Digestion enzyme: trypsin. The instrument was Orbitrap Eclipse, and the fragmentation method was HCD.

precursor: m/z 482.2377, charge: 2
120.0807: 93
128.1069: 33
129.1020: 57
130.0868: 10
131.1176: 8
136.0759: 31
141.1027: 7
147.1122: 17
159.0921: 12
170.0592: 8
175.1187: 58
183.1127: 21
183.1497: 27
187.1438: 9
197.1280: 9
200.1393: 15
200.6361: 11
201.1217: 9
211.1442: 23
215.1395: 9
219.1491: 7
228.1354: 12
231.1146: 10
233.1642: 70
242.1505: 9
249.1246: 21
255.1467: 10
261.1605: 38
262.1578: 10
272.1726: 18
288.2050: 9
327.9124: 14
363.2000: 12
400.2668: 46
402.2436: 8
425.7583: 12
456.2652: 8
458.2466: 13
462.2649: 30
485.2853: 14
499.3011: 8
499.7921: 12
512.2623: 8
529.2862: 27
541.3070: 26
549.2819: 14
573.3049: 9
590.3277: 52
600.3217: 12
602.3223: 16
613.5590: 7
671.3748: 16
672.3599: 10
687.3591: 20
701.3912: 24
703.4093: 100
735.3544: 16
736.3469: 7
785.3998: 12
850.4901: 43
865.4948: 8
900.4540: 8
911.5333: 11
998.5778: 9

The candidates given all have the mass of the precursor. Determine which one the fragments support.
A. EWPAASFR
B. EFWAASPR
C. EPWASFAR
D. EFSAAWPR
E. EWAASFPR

D fits best. Number of matched b and y ions: 1 for A, 3 for B, 1 for C, 6 for D and 2 for E.

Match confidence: high, 99%
Interpreted peaks: imm F 120.08, y1 175.12, y4 529.29, a2 249.12, y6 687.36, y2 272.17, y3 458.25, y5 600.32, imm W 159.09, y2-NH3 255.15, y4-NH3 512.26